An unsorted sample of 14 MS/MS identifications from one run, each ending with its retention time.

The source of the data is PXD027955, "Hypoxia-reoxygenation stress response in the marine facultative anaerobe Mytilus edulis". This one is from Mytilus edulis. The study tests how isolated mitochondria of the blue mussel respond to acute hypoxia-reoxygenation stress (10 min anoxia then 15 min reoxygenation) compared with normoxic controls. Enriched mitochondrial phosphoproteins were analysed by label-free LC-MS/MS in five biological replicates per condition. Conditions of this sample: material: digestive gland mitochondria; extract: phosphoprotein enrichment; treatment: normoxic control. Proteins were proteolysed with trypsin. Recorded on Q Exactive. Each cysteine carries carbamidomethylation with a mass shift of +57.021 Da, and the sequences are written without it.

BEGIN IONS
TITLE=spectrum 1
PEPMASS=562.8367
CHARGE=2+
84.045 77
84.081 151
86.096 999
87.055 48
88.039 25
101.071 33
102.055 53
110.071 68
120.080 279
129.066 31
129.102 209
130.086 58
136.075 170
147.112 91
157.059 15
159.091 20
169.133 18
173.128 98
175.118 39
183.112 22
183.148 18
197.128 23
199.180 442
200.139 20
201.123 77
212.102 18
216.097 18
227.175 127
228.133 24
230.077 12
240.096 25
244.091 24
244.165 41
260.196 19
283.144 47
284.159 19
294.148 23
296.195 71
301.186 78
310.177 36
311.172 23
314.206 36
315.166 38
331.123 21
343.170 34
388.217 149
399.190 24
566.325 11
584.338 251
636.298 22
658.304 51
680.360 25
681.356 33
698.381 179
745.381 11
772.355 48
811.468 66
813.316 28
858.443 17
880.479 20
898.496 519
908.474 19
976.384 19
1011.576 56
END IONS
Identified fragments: y1 +K at 147.11, y2 +P at 244.17, y3 +G at 301.19, y4 +S at 388.22, y6 +PV at 584.34, y7 +N at 698.38, y8 +I at 811.47, y9 +S at 898.50, y10 +I at 1011.58, b2 +II at 227.18, b3 +S at 314.21, y1-H2O at 129.10, y1-NH3 at 130.09, y3-NH3 at 284.16, y6-H2O at 566.33, y7-NH3 at 681.36, y9-H2O at 880.48, b3-H2O at 296.20, a2 at 199.18, PV-CO internal at 169.13, IS-CO internal at 173.13, IS-H2O internal at 183.11, PV internal at 197.13, IN-CO internal at 200.14, IS internal at 201.12, NP internal at 212.10, IN internal at 228.13, NPV internal at 311.17, SIN internal at 315.17, imm(K-NH3) at 84.08, imm(L/I) at 86.10, imm(N) at 87.06
Rank 1: IISINPVSGPK
Probability: 0.99
Lower-ranked matches: n/a
RT: 65.0 min

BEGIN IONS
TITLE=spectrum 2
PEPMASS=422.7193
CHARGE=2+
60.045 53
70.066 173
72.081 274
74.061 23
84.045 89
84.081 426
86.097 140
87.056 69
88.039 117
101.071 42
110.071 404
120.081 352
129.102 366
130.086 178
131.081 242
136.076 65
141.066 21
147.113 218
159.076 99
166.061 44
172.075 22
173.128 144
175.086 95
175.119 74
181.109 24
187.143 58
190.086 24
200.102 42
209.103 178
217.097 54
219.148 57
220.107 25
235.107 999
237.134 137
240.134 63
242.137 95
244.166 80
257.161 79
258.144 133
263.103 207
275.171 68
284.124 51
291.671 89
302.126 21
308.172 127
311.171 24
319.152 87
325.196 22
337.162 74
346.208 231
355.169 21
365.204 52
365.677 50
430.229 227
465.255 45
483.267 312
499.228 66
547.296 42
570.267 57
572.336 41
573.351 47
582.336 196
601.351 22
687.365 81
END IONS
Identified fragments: y1 +K at 147.11, y2 +Q at 275.17, y3 +A at 346.21, y4 +H at 483.27, y4++ at 242.14, y5 +V at 582.34, y5++ at 291.67, y6++ +F at 365.20, b2 +DF at 263.10, b4 +VH at 499.23, b5 +A at 570.27, y1-H2O at 129.10, y1-NH3 at 130.09, y2-H2O at 257.16, y2-NH3 at 258.14, y4-H2O at 465.26, a1 at 88.04, a2 at 235.11, HA-CO internal at 181.11, AQ internal at 200.10, HA internal at 209.10, VH internal at 237.13, VHA internal at 308.17, HAQ internal at 337.16, imm(V) at 72.08, imm(Q-NH3) at 84.05, imm(K-NH3) at 84.08, imm(Q) at 101.07, imm(H) at 110.07, imm(F) at 120.08
Rank 1: DFVHAQK
Probability: 0.99
Lower-ranked matches: n/a
RT: 19.0 min

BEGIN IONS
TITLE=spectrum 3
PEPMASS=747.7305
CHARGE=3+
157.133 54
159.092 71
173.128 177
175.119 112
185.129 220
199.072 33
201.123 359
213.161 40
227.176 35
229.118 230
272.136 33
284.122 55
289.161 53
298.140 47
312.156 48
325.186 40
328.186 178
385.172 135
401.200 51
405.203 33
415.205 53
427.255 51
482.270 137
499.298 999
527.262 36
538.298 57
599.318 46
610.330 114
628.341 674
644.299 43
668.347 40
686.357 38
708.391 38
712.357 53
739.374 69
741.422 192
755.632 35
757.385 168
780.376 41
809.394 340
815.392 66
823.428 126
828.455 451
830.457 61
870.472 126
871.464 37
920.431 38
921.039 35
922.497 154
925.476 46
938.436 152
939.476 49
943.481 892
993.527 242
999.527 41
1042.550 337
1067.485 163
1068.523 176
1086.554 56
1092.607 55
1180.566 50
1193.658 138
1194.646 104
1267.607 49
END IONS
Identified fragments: y1 +R at 175.12, y2 +N at 289.16, y4 +PI at 499.30, y5 +E at 628.34, y6 +I at 741.42, y7 +S at 828.46, y8 +D at 943.48, y9 +V at 1042.55, b2 +LA at 185.13, b5 +VWE at 599.32, b6 +S at 686.36, b7 +A at 757.39, b8 +L at 870.47, b10 +ES at 1086.55, y2-NH3 at 272.14, y4-NH3 at 482.27, y5-H2O at 610.33, y8-H2O at 925.48, b6-H2O at 668.35, b7-H2O at 739.37, b10-H2O at 1068.52, a2 at 157.13, SL-CO internal at 173.13, SL internal at 201.12, LV internal at 213.16, PIN internal at 325.19, LVD internal at 328.19, ESAL internal at 401.20, imm(W) at 159.09
Rank 1: LAVWESALESLVDSIEPINR
Probability: 0.99
Lower-ranked matches: n/a
RT: 155.0 min

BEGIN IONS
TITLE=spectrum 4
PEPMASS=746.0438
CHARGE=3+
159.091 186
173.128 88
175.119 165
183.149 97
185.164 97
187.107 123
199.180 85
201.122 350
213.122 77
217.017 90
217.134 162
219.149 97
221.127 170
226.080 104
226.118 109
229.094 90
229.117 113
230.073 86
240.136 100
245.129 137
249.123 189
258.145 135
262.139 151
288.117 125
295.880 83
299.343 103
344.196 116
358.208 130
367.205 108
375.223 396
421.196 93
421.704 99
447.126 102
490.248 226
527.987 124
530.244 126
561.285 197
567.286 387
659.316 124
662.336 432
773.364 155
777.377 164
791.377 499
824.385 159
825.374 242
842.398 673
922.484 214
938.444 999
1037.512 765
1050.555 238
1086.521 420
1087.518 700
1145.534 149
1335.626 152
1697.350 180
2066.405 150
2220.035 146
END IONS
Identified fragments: y2 +DK at 262.14, y3 +I at 375.22, y4 +D at 490.25, y5 +A at 561.29, y6 +T at 662.34, y7 +E at 791.38, y8 +F at 938.44, y9 +V at 1037.51, b2 +VS at 187.11, b9 at 842.40, b11 +PF at 1086.52, y7-H2O at 773.36, y10-NH3++ at 567.29, b9-H2O at 824.39, b9-NH3 at 825.37, SL-CO internal at 173.13, SL internal at 201.12, PF-CO internal at 217.13, NGG internal at 229.09, DI internal at 229.12, PF internal at 245.13, TAD internal at 288.12
Rank 1: VSLENGGNAPFIVFETADIDK
Probability: 0.99
Lower-ranked matches: n/a
RT: 130.7 min

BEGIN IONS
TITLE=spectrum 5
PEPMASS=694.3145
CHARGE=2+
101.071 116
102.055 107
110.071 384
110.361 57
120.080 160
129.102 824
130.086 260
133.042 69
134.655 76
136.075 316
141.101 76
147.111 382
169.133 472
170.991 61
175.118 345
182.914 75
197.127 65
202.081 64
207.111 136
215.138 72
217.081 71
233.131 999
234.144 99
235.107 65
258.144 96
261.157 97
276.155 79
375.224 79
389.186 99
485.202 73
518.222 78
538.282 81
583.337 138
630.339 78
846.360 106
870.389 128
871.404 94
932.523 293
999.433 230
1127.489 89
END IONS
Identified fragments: y1 +K at 147.11, y2 +E at 276.16, y3 +V at 375.22, y4 +Y at 538.28, y7 +ACT at 870.39, y8 +E at 999.43, y9 +Q at 1127.49, b3 +M[Oxidation]IQ at 389.19, b4 +E at 518.22, y1-H2O at 129.10, y1-NH3 at 130.09, y2-H2O at 258.14, b2-CH4SO at 197.13, a2 at 233.13, imm(Q) at 101.07, imm(E) at 102.06, imm(C(cam)) at 133.04, imm(Y) at 136.08
Rank 1: M[Oxidation]IQEACTYVEK
Probability: 0.99
Lower-ranked matches: n/a
RT: 45.8 min

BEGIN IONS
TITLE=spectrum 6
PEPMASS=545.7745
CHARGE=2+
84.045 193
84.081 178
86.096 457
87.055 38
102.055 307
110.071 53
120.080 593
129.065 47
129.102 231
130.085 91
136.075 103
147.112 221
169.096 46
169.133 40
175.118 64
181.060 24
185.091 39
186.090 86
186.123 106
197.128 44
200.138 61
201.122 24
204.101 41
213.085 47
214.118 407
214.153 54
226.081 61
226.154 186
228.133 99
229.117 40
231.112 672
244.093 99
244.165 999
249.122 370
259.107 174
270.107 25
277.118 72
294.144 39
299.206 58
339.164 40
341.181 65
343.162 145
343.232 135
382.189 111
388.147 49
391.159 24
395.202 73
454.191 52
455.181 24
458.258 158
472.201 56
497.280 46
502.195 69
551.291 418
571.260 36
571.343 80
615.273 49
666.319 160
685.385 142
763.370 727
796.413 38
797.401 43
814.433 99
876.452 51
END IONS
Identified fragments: y1 +K at 147.11, y2 +P at 244.17, y3 +V at 343.23, y4 +D at 458.26, y5 +I at 571.34, y6 +N at 685.39, y7 +E at 814.43, b2 +EF at 277.12, y1-H2O at 129.10, y1-NH3 at 130.09, y2-H2O at 226.15, y7-H2O at 796.41, y7-NH3 at 797.40, b2-H2O at 259.11, b3-H2O at 388.15, b4-H2O at 502.20, b5-H2O at 615.27, a1 at 102.06, a2 at 249.12, VP-CO internal at 169.13, VP internal at 197.13, NI-CO internal at 200.14, ID-CO internal at 201.12, EN-H2O internal at 226.08, NI internal at 228.13, ID internal at 229.12, EN internal at 244.09, NID internal at 343.16, FEN internal at 391.16, ENID internal at 472.20, imm(E-H2O) at 84.05, imm(K-NH3) at 84.08, imm(L/I) at 86.10, imm(N) at 87.06, imm(F) at 120.08
Rank 1: EFENIDVPK
Probability: 0.99
Lower-ranked matches: n/a
RT: 72.2 min

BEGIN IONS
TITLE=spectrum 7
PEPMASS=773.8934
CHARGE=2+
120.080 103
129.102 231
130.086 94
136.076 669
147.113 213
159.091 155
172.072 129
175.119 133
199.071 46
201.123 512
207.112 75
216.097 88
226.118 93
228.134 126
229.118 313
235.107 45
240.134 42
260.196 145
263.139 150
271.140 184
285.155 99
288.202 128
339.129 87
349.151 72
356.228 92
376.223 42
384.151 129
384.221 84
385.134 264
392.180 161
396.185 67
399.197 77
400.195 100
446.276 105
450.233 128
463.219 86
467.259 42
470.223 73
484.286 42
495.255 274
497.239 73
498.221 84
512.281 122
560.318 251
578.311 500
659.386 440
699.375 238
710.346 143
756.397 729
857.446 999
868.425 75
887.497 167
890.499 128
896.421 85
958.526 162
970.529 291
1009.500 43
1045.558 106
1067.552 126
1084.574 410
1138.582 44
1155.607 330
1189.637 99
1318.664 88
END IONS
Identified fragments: y1 +R at 175.12, y2 +L at 288.20, y6 at 699.38, y7 +G at 756.40, y8 +T at 857.45, y9 +L at 970.53, y10 +N at 1084.57, y11 +A at 1155.61, y11++ at 578.31, y12 +Y at 1318.66, b2 +DL at 229.12, b3 +Y at 392.18, b4 +A at 463.22, y10-NH3 at 1067.55, y11-NH3 at 1138.58, a2 at 201.12, YA-CO internal at 207.11, NL internal at 228.13, YA internal at 235.11, YAN internal at 349.15, imm(Y) at 136.08
Rank 1: DLYANLTGPNAELR
Probability: 0.99
Lower-ranked matches: n/a
RT: 97.7 min

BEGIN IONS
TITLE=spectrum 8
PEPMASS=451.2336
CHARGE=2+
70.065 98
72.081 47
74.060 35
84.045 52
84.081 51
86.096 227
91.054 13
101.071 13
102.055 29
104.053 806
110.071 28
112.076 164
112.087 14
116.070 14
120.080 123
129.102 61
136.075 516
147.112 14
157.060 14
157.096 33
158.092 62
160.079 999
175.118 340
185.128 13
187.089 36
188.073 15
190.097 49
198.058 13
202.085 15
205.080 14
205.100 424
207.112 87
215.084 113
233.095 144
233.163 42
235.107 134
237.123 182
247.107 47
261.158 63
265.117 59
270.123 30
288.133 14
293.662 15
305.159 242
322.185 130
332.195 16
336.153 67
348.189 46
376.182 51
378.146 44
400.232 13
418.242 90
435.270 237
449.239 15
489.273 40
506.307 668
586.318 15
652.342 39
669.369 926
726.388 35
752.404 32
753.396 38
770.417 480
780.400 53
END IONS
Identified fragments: y1 +R at 175.12, y2 +F at 322.19, y5 +TVF at 669.37, y6 +T at 770.42, b2 +MT at 233.10, y1-NH3 at 158.09, y2-NH3 at 305.16, y5-NH3 at 652.34, y6-H2O at 752.40, y6-NH3 at 753.40, b2-H2O at 215.08, a2 at 205.10, TVF internal at 348.19, TTVF internal at 449.24, imm(V) at 72.08, imm(T) at 74.06, imm(M) at 104.05, imm(R-NH3) at 112.09, imm(F) at 120.08
Rank 1: MTTVFFR
Probability: 0.90
Lower-ranked matches: n/a
RT: 77.5 min

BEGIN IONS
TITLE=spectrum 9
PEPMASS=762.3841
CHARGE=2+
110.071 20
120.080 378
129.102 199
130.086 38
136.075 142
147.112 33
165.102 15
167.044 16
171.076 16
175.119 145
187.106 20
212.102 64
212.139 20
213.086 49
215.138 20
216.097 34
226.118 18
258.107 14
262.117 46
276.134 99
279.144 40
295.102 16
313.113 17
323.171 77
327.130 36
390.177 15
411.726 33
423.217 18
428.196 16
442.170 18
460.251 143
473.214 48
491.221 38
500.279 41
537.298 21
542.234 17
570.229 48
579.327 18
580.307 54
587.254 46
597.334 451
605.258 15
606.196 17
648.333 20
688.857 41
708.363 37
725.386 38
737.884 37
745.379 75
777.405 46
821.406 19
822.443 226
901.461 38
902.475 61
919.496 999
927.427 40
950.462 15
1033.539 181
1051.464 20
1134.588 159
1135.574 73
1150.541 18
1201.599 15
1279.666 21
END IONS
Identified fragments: y1 +R at 175.12, y4 +PLD at 500.28, y5 +P at 597.33, y6 +Q at 725.39, y7 +P at 822.44, y7++ at 411.73, y8 +P at 919.50, y8++ at 460.25, y9 +N at 1033.54, y10 +T at 1134.59, b3 +GGF at 262.12, b4 +Q at 390.18, b5 +T at 491.22, b6 +N at 605.26, b9 +PPQ at 927.43, y5-H2O at 579.33, y5-NH3 at 580.31, y6-NH3 at 708.36, y8-NH3 at 902.48, b5-H2O at 473.21, b6-H2O at 587.25, NP internal at 212.10, TN internal at 216.10, PQ internal at 226.12, FQ internal at 276.13, PPQ internal at 323.17, PQPPLD internal at 648.33, imm(F) at 120.08
Rank 1: GGFQTNPPQPPLDR
Probability: 0.99
Lower-ranked matches: n/a
RT: 64.6 min

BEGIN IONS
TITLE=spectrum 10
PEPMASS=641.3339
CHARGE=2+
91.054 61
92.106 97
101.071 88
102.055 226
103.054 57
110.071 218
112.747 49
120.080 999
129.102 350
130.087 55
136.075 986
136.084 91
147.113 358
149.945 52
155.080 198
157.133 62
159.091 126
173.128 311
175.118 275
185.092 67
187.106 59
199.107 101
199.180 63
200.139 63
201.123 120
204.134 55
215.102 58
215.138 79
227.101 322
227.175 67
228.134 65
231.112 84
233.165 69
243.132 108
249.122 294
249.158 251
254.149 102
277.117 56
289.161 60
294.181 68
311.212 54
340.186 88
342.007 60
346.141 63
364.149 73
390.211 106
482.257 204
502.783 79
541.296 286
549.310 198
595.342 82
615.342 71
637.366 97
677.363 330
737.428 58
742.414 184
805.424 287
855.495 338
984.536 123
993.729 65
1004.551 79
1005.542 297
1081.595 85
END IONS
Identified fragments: y1 +R at 175.12, y2 +N at 289.16, y4 +FL at 549.31, y5 +Q at 677.36, y6 +Q at 805.42, y8 +SL at 1005.54, b2 +EF at 277.12, b3 +S at 364.15, b3-H2O at 346.14, a1 at 102.06, a2 at 249.12, imm(Q) at 101.07, imm(F) at 120.08
Rank 1: EFSLQQFLNR
Probability: 0.99
Lower-ranked matches: n/a
RT: 121.5 min

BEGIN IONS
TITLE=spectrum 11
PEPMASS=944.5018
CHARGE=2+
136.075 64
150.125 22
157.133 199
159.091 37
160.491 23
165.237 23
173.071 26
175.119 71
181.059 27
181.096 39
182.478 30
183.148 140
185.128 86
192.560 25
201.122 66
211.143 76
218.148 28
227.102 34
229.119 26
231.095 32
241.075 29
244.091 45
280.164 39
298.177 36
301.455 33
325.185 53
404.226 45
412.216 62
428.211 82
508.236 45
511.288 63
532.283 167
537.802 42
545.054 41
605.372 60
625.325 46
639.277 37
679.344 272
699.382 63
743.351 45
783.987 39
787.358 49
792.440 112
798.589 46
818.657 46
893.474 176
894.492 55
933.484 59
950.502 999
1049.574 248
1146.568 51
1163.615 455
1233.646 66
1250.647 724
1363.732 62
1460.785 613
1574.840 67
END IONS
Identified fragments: y1 +R at 175.12, y4 +AGT at 404.23, y6 +GA at 532.28, y7 +F at 679.34, y8 +L at 792.44, y9 +T at 893.47, y10 +G at 950.50, y11 +V at 1049.57, y12 +N at 1163.62, y13 +S at 1250.65, y14 +L at 1363.73, y15 +P at 1460.79, y16 +N at 1574.84, b2 +AL at 185.13, b4 +EN at 428.21, y10-NH3 at 933.48, b5-NH3 at 508.24, a2 at 157.13, PL-CO internal at 183.15, LS internal at 201.12, PL internal at 211.14, EN internal at 244.09, PLS-H2O internal at 280.16, PLS internal at 298.18, NPL internal at 325.19, NPLS internal at 412.22, PLSNV internal at 511.29
Rank 1: ALENPLSNVGTLFGAAGTR
Probability: 0.99
Lower-ranked matches: n/a
RT: 130.7 min

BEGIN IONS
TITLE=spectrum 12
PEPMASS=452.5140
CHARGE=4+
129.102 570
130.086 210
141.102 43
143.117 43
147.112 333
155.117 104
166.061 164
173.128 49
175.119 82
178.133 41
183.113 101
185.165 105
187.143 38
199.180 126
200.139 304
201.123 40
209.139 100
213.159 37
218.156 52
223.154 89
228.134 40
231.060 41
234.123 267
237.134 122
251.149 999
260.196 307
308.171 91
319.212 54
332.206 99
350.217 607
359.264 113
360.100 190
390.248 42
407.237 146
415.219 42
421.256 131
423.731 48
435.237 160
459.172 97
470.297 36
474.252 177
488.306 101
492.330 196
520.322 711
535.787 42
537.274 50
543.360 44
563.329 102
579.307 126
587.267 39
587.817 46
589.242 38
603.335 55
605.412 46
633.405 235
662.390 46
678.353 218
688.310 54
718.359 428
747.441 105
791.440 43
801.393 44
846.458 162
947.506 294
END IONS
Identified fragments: y1 +K at 147.11, y2 +L at 260.20, y3 +V at 359.26, y4 +E at 488.31, y5 +D at 603.34, y6 +D at 718.36, y7 +K at 846.46, y7++ at 423.73, y8 +T at 947.51, y8++ at 474.25, y10++ +NI at 587.82, b2 +LH at 251.15, b3 +V at 350.22, b5 +LG at 520.32, b6 +L at 633.41, y1-H2O at 129.10, y1-NH3 at 130.09, y4-H2O at 470.30, y7-NH3++ at 415.22, y10-NH3++ at 579.31, b3-H2O at 332.21, a2 at 223.15, a5 at 492.33, a6 at 605.41, VL-CO internal at 185.17, LN-CO internal at 200.14, HV-CO internal at 209.14, VL internal at 213.16, LN internal at 228.13, DD internal at 231.06, HV internal at 237.13, DDE internal at 360.10, HVLG internal at 407.24, DDEV internal at 459.17
Rank 1: LHVLGLNITKDDEVLK
Probability: 0.99
Lower-ranked matches: n/a
RT: 93.8 min

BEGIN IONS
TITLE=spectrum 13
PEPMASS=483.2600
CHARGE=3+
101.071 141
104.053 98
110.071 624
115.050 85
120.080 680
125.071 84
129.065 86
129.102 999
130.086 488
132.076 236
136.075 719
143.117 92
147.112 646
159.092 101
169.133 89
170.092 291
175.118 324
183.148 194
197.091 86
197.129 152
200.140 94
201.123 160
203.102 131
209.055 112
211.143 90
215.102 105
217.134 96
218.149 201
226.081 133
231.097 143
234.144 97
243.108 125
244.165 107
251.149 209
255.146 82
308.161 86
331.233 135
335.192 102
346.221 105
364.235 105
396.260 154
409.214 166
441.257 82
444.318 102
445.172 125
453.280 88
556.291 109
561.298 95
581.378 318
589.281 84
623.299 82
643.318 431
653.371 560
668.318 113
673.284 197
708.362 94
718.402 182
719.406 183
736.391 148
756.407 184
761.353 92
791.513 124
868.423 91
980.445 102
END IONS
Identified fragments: y1 +K at 147.11, y2 +A at 218.15, y3 +L at 331.23, y4 +L at 444.32, y5 +H at 581.38, y7 +PL at 791.51, y7++ at 396.26, y8++ +N at 453.28, b2 +NQ at 243.11, y1-H2O at 129.10, y1-NH3 at 130.09, y2-H2O at 200.14, y2-NH3 at 201.12, b2-NH3 at 226.08, LHL internal at 364.24, imm(Q) at 101.07, imm(H) at 110.07
Rank 1: NQQGDNPLHLLAK
Probability: 0.99
Lower-ranked matches: n/a
RT: 69.0 min

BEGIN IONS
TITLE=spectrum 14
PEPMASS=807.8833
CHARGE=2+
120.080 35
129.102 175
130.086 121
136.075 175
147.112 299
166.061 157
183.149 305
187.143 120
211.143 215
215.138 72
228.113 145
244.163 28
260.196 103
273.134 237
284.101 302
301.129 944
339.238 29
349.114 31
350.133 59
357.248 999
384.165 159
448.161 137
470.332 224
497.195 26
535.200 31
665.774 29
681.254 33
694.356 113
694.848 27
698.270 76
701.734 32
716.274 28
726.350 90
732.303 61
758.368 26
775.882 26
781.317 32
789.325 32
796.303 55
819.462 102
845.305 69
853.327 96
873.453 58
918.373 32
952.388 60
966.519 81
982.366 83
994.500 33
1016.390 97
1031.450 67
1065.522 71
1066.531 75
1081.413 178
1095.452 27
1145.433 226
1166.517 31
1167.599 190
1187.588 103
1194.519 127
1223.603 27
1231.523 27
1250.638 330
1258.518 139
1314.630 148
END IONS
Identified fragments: y1 +K at 147.11, y2 +I at 260.20, y3 +P at 357.25, y4 +I at 470.33, y7 +GYE at 819.46, y8 +F at 966.52, y10 +SN at 1167.60, y11 +M[Oxidation] at 1314.63, y12++ +H at 726.35, b2 +YH at 301.13, b3 +M[Oxidation] at 448.16, b4 +S at 535.20, b6 +NF at 796.30, b7 +G at 853.33, b8 +Y at 1016.39, b9 +E at 1145.43, b10 +I at 1258.52, y1-H2O at 129.10, y1-NH3 at 130.09, y3-H2O at 339.24, y11-CH4SO at 1250.64, y12-CH4SO++ at 694.36, b3-CH4SO at 384.17, b6-CH4SO at 732.30, b7-CH4SO at 789.33, b8-CH4SO at 952.39, b10-CH4SO at 1194.52, a2 at 273.13, p-CH4SO++ at 775.88, IP-CO internal at 183.15, IP internal at 211.14, M[Oxidation]SN internal at 349.11, GYE internal at 350.13, imm(F) at 120.08, imm(Y) at 136.08
Rank 1: YHM[Oxidation]SNFGYEIPIK
Probability: 0.99
Lower-ranked matches: n/a
RT: 71.6 min